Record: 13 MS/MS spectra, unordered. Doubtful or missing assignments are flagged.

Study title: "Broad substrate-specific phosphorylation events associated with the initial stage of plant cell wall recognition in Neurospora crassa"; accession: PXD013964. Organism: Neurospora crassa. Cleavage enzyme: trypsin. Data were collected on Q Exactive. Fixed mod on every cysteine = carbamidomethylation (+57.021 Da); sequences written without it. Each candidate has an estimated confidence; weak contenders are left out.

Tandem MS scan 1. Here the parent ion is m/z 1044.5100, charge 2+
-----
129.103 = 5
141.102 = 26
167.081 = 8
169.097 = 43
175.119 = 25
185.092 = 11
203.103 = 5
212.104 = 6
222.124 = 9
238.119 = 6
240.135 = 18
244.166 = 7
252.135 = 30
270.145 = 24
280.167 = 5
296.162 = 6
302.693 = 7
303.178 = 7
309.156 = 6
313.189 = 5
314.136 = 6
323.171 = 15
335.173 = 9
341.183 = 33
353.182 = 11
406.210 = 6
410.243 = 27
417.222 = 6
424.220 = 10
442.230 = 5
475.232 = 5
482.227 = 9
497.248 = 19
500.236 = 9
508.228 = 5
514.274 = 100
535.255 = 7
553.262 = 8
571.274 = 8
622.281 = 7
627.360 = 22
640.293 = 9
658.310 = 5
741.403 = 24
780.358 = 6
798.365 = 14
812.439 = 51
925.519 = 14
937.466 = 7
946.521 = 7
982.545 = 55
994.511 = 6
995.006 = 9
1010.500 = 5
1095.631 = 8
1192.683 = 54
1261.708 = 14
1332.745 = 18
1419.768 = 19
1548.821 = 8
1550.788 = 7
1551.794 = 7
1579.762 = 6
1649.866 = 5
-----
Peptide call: APATTESAS[+79.9663]PIGIANLPNQR (secure)
Precursor mass error: +0.3 ppm; Explained intensity: 78%; Organism: Neurospora crassa
Interpreted peaks: {"514.27": "y4", "982.55": "y9", "1192.68": "y11", "812.44": "y7", "169.10": "b2", "341.18": "b4", "252.14": "PAT-H2O internal", "141.10": "a2", "175.12": "y1", "270.15": "PAT internal", "741.40": "y6", "627.36": "y5", "1419.77": "y14-H3PO4", "497.25": "y4-NH3", "240.14": "b3", "1332.75": "y13-H3PO4", "323.17": "b4-H2O", "925.52": "y8", "798.37": "b9-H3PO4", "1261.71": "y12-H3PO4", "185.09": "TT-H2O internal", "424.22": "b5-H2O", "500.24": "PATTE internal", "222.12": "b3-H2O", "640.29": "b7-H2O", "1095.63": "y10", "553.26": "b6-H2O", "571.27": "b6", "1548.82": "y15-H3PO4", "303.18": "y2", "212.10": "PN internal", "417.22": "y3", "658.31": "b7", "1649.87": "y16-H3PO4", "203.10": "TT internal", "313.19": "a4", "442.23": "b5"}

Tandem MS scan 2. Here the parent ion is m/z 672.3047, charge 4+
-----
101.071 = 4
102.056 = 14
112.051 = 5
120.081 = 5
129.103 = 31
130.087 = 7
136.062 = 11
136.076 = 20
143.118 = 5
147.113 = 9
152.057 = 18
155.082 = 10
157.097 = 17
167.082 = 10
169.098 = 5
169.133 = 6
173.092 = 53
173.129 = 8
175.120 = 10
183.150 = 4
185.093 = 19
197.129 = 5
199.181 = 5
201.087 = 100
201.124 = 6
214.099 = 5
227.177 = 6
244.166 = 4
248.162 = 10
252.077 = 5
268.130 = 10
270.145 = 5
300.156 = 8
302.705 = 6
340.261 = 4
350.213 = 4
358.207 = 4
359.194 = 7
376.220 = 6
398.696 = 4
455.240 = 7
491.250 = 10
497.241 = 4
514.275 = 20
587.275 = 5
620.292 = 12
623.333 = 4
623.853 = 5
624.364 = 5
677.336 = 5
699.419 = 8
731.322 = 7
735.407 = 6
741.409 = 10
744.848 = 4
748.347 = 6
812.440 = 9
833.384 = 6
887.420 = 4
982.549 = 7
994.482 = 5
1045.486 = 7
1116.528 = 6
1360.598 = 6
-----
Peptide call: AEVPSTTEATLKDEALS[+79.9663]DQEDQTK (probable)
Precursor mass error: -0.3 ppm; Explained intensity: 58%; Organism: Neurospora crassa
Interpreted peaks: {"201.09": "b2", "173.09": "a2", "129.10": "y1-H2O", "185.09": "PS internal", "157.10": "PS-CO internal", "102.06": "imm(E)", "620.29": "y5", "248.16": "y2", "491.25": "y4", "167.08": "PS-H2O internal", "147.11": "y1", "300.16": "b3", "731.32": "y6-NH3", "1045.49": "y9-H3PO4", "359.19": "y3-NH3", "130.09": "y1-NH3", "169.13": "VP-CO internal", "1360.60": "y12-H3PO4", "748.35": "y6", "1116.53": "y10-H3PO4", "376.22": "y3", "197.13": "VP internal", "101.07": "imm(Q)", "358.21": "y3-H2O", "887.42": "y16-H3PO4++", "744.85": "y13-H3PO4++"}

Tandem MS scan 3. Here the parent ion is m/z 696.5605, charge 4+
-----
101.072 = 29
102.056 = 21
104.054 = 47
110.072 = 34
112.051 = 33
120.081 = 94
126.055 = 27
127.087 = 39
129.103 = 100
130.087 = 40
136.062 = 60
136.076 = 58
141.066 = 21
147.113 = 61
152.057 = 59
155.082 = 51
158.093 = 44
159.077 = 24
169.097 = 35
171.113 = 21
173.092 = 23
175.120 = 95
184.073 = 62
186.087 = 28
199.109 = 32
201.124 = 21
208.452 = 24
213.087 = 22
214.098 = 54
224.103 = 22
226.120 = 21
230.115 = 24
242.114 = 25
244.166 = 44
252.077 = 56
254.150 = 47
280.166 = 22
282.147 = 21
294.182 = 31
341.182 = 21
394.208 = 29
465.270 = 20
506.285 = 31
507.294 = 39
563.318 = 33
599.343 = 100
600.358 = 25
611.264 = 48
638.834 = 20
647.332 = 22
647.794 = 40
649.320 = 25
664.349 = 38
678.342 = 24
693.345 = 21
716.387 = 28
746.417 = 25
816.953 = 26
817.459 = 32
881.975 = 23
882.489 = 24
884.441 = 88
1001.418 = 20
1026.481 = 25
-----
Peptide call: RS[+79.9663]RT[+79.9663]PM[+15.9949]TGQGAPAGGQGIGYTGPPHR (outside chance) or RSRT[+79.9663]PM[+15.9949]T[+79.9663]GQGAPAGGQGIGYTGPPHR (outside chance) or RS[+79.9663]RTPM[+15.9949]T[+79.9663]GQGAPAGGQGIGYTGPPHR (outside chance)
Interpreted peaks (top candidate): {"175.12": "y1", "884.44": "y8", "136.08": "imm(Y)", "611.26": "b11-H3PO4++", "104.05": "imm(M)", "158.09": "y1-NH3", "664.35": "y6", "110.07": "imm(H)", "506.29": "y4", "101.07": "imm(Q)", "186.09": "AGG internal", "647.33": "y6-NH3", "226.12": "GAP internal"}

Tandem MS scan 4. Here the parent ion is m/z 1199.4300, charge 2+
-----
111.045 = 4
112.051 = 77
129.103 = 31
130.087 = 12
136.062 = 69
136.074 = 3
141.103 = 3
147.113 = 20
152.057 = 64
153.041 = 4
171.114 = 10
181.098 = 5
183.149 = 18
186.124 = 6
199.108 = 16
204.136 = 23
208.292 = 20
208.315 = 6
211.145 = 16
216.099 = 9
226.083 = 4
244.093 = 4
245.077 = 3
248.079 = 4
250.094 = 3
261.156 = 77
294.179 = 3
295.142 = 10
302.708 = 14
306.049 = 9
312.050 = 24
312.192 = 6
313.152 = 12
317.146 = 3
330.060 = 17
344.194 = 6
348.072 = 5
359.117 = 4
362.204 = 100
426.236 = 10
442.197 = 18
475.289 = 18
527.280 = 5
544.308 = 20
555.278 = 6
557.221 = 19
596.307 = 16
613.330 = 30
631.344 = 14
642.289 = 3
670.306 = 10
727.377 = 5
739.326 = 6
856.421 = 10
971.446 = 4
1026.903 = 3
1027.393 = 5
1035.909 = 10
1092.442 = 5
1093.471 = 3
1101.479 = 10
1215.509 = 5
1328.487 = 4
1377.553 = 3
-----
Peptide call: IPTNEDS[+79.9663]DDDEDENSS[+79.9663]ITGGK (probable)
Precursor mass error: +1.5 ppm; Explained intensity: 50%; Organism: Neurospora crassa
Interpreted peaks: {"362.20": "y4", "261.16": "y3", "129.10": "y1-H2O", "204.14": "y2", "147.11": "y1", "544.31": "y6-H3PO4", "557.22": "PTNED internal", "442.20": "PTNE internal", "183.15": "a2", "475.29": "y5", "211.15": "b2", "631.34": "y7-H3PO4", "130.09": "y1-NH3", "313.15": "PTN internal", "295.14": "PTN-H2O internal", "426.24": "b4", "670.31": "b6", "216.10": "TGG internal", "186.12": "y2-H2O", "739.33": "b7-H3PO4", "344.19": "y4-H2O", "312.19": "b3", "555.28": "b5", "527.28": "a5", "1328.49": "b12-H3PO4", "294.18": "b3-H2O", "642.29": "y6"}

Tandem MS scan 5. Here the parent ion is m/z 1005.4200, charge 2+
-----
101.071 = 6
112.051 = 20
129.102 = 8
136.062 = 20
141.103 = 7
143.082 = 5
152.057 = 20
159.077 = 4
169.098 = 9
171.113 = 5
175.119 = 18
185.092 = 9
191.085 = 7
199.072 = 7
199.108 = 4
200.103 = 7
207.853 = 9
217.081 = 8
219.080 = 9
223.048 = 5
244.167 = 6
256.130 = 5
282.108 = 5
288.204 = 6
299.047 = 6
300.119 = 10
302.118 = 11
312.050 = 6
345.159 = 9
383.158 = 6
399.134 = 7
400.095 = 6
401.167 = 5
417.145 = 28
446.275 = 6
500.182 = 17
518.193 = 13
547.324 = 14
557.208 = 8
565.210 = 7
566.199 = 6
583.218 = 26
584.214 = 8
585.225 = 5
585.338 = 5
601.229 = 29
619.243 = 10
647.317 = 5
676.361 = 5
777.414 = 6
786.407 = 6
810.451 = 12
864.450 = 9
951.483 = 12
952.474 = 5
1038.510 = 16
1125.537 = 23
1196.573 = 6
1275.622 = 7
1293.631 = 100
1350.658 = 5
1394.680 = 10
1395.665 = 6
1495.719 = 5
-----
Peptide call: SMT[+79.9663]DTTPASSSSTETSALR (favoured) or S[+79.9663]MTDTTPASSSSTETSALR (outside chance)
Organism: Neurospora crassa
Interpreted peaks (top candidate): {"1293.63": "y13", "417.15": "b4-H3PO4", "1125.54": "y11", "175.12": "y1", "1038.51": "y10", "547.32": "y5", "518.19": "b5-H3PO4", "951.48": "y9", "302.12": "b3-H3PO4", "1394.68": "y14", "619.24": "b6-H3PO4", "864.45": "y8", "169.10": "PA internal", "219.08": "b2", "217.08": "DT internal", "1275.62": "y13-H2O", "141.10": "PA-CO internal", "199.07": "DT-H2O internal", "191.09": "a2", "446.28": "y4", "777.41": "y7", "1196.57": "y12", "400.10": "b3", "288.20": "y2", "171.11": "TP-CO internal", "676.36": "y6", "647.32": "y13++", "1495.72": "y15", "256.13": "PAS internal", "159.08": "AS internal", "199.11": "TP internal"}

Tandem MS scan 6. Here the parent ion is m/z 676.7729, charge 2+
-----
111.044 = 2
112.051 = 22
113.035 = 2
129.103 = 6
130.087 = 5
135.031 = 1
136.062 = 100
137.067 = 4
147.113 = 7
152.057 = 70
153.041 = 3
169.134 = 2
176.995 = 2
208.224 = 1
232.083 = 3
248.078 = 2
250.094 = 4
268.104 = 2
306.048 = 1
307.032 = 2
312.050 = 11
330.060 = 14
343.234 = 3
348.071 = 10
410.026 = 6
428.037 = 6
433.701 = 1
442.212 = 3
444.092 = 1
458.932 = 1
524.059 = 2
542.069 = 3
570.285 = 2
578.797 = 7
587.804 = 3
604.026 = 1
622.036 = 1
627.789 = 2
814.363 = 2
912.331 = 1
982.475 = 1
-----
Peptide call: NGYRS[+79.9663]AGGS[+79.9663]PVK (uncertain) or NGY[+79.9663]RSAGGS[+79.9663]PVK (outside chance)
Interpreted peaks (top candidate): {"147.11": "y1", "129.10": "y1-H2O", "130.09": "y1-NH3", "343.23": "y3", "627.79": "parent-H3PO4++", "912.33": "b9-H3PO4"}

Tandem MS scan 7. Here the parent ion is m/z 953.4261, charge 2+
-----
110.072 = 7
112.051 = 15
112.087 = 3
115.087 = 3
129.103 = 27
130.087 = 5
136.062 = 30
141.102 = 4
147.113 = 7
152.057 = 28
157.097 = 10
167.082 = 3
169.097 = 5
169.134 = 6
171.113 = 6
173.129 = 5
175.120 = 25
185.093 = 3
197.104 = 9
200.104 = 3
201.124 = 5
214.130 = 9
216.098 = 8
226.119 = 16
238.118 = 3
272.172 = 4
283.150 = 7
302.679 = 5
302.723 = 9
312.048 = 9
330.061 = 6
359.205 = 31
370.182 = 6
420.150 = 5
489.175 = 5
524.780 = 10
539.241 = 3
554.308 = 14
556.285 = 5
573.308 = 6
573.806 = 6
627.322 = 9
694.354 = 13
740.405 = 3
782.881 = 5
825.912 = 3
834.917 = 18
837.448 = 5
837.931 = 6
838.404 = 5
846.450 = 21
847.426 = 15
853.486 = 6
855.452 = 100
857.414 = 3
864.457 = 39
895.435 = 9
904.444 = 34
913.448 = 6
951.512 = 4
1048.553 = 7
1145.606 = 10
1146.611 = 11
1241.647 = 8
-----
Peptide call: GRS[+79.9663]SVATSEIIAQS[+79.9663]PSR (favoured) or GRSS[+79.9663]VATSEIIAQS[+79.9663]PSR (outside chance)
Organism: Neurospora crassa
Interpreted peaks (top candidate): {"904.44": "parent-H3PO4++", "359.21": "y3", "175.12": "y1", "627.32": "y6-H3PO4", "214.13": "b2", "197.10": "b2-NH3", "1241.65": "y12-H3PO4", "283.15": "b3-H3PO4", "853.49": "y8-H3PO4", "370.18": "b4-H3PO4", "556.29": "y5-H3PO4", "112.09": "imm(R-NH3)", "857.41": "b9-H3PO4", "740.41": "y7-H3PO4"}

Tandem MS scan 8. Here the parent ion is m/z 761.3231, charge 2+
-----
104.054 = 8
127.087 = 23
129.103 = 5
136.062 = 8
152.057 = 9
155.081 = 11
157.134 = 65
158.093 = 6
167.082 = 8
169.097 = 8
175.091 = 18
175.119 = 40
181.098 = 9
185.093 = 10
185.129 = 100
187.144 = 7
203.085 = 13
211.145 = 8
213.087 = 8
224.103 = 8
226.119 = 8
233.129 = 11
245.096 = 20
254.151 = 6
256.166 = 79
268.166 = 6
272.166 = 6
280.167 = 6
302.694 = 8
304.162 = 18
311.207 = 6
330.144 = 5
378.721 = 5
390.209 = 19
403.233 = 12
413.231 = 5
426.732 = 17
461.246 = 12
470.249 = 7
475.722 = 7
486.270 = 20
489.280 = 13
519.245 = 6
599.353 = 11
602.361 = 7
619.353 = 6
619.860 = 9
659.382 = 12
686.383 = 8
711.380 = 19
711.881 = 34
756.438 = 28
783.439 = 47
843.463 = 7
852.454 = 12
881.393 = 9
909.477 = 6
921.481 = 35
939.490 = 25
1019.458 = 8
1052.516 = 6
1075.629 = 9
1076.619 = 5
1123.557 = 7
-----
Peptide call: ALAMSS[+79.9663]PSLT[+79.9663]VER (probable)
Precursor mass error: -2.0 ppm; Explained intensity: 48%; Organism: Neurospora crassa
Interpreted peaks: {"185.13": "b2", "256.17": "b3", "157.13": "a2", "783.44": "y7-H3PO4", "175.12": "y1", "486.27": "y4-H3PO4", "304.16": "y2", "175.09": "AM-CO internal", "203.09": "AM internal", "403.23": "y3", "599.35": "y5-H3PO4", "185.09": "PS internal", "686.38": "y6-H3PO4", "167.08": "PS-H2O internal", "104.05": "imm(M)", "475.72": "y8-H3PO4++", "158.09": "y1-NH3"}

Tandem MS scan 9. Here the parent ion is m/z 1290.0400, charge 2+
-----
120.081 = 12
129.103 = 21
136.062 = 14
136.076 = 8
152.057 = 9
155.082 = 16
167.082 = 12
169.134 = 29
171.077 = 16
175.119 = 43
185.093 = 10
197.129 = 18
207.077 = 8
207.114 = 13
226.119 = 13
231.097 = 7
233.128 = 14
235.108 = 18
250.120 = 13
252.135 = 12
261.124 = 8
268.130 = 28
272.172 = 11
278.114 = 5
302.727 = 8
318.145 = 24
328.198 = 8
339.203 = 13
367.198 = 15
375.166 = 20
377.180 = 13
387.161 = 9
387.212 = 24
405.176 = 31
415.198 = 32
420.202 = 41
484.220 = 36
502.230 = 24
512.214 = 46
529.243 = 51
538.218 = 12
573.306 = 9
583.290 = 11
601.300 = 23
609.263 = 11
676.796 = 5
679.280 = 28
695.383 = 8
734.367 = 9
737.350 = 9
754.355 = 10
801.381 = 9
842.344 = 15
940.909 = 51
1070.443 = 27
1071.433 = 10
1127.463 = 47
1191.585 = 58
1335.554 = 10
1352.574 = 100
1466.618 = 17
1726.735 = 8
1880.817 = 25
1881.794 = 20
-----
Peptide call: SFTS[+79.9663]PVPGPYNPQGPMYGSDMNR (favoured) or SFT[+79.9663]SPVPGPYNPQGPMYGSDMNR (outside chance)
Organism: Neurospora crassa
Interpreted peaks (top candidate): {"1352.57": "y12", "940.91": "y17++", "529.24": "PGPYN internal", "1127.46": "y10", "175.12": "y1", "420.20": "y3", "415.20": "PGPY internal", "405.18": "b4-H3PO4", "169.13": "PV-CO internal", "679.28": "y6", "1070.44": "y9", "1880.82": "y17", "502.23": "b5-H3PO4", "318.15": "b3-H2O", "601.30": "b6-H3PO4", "375.17": "PYN internal", "235.11": "b2", "197.13": "PV internal", "1466.62": "y13", "155.08": "PG internal", "842.34": "y7", "233.13": "PY-CO internal", "226.12": "PQ internal", "207.11": "a2", "250.12": "YN-CO internal", "120.08": "imm(F)", "252.14": "PGP internal", "1335.55": "y12-NH3", "1726.74": "y15", "261.12": "PY internal", "136.08": "imm(Y)", "676.80": "y12++", "278.11": "YN internal"}

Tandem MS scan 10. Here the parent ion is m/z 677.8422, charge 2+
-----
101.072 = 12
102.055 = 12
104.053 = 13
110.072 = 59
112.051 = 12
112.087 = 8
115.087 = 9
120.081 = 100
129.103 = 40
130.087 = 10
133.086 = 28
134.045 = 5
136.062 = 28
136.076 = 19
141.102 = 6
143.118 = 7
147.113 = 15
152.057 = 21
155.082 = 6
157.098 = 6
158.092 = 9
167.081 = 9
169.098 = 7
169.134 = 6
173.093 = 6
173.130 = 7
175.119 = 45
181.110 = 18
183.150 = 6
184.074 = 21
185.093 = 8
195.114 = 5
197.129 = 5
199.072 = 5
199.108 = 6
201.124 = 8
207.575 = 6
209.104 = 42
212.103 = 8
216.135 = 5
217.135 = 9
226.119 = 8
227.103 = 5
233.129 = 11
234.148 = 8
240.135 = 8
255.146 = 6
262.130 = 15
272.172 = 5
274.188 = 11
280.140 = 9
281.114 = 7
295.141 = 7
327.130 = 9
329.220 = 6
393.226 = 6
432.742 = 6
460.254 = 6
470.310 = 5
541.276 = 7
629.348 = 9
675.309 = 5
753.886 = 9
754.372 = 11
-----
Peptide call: HAALFT[+79.9663]STVLSK (outside chance) or HAALFTS[+79.9663]TVLSK (outside chance) or HAALFTST[+79.9663]VLSK (outside chance) or HAALFTSTVLS[+79.9663]K (outside chance)
Organism: Neurospora crassa
Interpreted peaks (top candidate): {"120.08": "imm(F)", "110.07": "imm(H)", "209.10": "b2", "129.10": "y1-H2O", "181.11": "a2", "147.11": "y1", "262.13": "b3-H2O", "130.09": "y1-NH3", "280.14": "b3", "234.15": "y2", "329.22": "y3-H2O", "432.74": "y8-H3PO4++", "393.23": "b4", "216.14": "y2-H2O"}

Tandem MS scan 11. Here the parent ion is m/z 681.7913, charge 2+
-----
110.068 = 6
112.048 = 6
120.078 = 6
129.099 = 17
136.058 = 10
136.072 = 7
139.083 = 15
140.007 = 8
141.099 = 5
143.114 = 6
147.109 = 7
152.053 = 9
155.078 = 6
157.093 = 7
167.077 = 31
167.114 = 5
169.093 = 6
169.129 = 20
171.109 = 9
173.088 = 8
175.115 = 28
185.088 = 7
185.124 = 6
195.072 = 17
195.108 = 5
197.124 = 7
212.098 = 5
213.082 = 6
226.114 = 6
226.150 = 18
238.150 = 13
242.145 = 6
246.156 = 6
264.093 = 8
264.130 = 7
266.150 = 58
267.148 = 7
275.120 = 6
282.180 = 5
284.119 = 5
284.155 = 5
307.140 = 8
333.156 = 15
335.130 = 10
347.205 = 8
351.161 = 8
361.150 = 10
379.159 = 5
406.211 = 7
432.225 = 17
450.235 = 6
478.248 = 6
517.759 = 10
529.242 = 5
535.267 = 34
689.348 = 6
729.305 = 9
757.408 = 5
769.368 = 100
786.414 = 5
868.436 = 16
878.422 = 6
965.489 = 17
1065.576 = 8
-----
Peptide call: ETS[+79.9663]PVSFGMTAR (probable)
Precursor mass error: -0.5 ppm; Explained intensity: 28%; Organism: Neurospora crassa
Interpreted peaks: {"769.37": "y7", "535.27": "y5", "965.49": "y9", "868.44": "y8", "333.16": "y6-NH3++", "517.76": "y10-H3PO4++", "347.21": "y3", "478.25": "y4", "246.16": "y2"}

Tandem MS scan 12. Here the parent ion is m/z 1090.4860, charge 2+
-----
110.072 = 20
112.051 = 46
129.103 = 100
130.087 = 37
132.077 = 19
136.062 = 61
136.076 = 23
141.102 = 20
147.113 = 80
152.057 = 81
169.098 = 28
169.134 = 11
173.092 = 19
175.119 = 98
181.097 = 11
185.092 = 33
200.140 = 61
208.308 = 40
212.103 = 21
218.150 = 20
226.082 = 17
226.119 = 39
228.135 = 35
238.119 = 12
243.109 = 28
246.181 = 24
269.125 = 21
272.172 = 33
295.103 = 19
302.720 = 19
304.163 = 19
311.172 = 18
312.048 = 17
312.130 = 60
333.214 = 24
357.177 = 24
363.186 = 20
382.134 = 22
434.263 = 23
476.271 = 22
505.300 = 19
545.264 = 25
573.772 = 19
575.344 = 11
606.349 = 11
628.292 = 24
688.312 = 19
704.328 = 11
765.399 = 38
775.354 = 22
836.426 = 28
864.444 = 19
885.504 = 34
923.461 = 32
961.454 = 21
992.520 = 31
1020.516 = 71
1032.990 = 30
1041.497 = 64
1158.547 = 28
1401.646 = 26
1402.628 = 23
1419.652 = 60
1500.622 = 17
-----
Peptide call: [-17.0265]-QGSRFS[+79.9663]FANEGQTTTATSVK (uncertain) or [-17.0265]-QGS[+79.9663]RFSFANEGQTTTATSVK (uncertain)
Organism: Neurospora crassa
Interpreted peaks (top candidate): {"129.10": "y1-H2O", "147.11": "y1", "1041.50": "parent-H3PO4++", "130.09": "y1-NH3", "246.18": "y2", "333.21": "y3", "628.29": "b6-H3PO4", "434.26": "y4", "775.35": "b7-H3PO4", "688.31": "b13-H3PO4++", "505.30": "y5", "606.35": "y6"}

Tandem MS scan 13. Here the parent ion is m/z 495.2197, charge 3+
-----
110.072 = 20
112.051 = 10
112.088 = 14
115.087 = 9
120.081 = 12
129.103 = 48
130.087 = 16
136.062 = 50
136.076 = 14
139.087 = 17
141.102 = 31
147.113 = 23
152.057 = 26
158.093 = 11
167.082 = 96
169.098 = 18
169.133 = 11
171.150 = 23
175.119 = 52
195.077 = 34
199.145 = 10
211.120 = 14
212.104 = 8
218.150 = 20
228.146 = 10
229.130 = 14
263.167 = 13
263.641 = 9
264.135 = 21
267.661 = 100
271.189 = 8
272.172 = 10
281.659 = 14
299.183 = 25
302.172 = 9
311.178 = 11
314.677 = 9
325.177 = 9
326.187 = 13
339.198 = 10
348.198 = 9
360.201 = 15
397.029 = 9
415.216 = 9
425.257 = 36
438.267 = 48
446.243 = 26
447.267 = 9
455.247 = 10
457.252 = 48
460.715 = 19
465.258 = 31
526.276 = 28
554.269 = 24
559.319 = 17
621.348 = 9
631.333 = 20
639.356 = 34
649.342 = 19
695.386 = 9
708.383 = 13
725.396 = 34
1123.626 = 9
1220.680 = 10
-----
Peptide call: ARAPS[+79.9663]PSLS[+79.9663]PNAR (probable)
Precursor mass error: -0.6 ppm; Explained intensity: 26%; Organism: Neurospora crassa
Interpreted peaks: {"175.12": "y1", "457.25": "y4", "639.36": "y6-H3PO4", "465.26": "b5-H3PO4", "526.28": "y5-H3PO4", "299.18": "b3", "649.34": "b7-H3PO4", "360.20": "y3", "281.66": "b6-H3PO4++", "112.09": "imm(R-NH3)", "211.12": "b2-NH3", "229.13": "y4++", "158.09": "y1-NH3", "228.15": "b2", "325.18": "b7-H3PO4++", "263.64": "y5-H3PO4++", "271.19": "a3"}